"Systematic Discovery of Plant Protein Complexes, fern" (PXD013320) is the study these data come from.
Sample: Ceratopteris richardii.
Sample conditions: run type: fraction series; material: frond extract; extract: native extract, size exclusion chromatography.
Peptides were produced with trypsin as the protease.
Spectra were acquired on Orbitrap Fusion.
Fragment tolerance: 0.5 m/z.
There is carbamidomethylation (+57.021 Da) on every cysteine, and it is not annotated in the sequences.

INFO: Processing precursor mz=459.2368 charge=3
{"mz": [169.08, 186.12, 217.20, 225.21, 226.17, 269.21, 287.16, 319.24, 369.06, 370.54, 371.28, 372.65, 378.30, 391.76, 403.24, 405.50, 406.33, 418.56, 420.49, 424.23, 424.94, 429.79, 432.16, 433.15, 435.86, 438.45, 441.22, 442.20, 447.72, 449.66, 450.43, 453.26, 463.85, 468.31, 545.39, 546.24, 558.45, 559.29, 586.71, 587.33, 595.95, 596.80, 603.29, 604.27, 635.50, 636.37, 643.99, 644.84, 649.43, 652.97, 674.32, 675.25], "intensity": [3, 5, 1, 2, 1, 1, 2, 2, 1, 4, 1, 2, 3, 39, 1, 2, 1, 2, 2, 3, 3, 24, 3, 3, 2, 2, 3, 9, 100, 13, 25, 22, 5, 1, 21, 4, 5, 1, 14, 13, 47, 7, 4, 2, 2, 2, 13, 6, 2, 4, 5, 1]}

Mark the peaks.
603.29 y7 | 463.85 y10 2+ | 545.39 y11 2+ | 595.95 y12 2+ | 652.97 y13 2+ | 186.12 b2 | 442.20 y5-NH3 | 586.71 y12-H2O 2+ | 391.76 y12-H2O 3+ | 643.99 y13-H2O 2+ | 169.08 b2-NH3 | 432.16 b4-H2O | 450.43 b9-H2O 2+ or b4 | 453.26 prec-H2O 3+

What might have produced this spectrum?
ANTYSVHGSALGAK, confident, 99%

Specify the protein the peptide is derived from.
transketolase (KP509_07G039000, A0A8T2UDM8), residues 338 to 351.

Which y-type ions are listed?
y7, y10, y11, y12 and y13.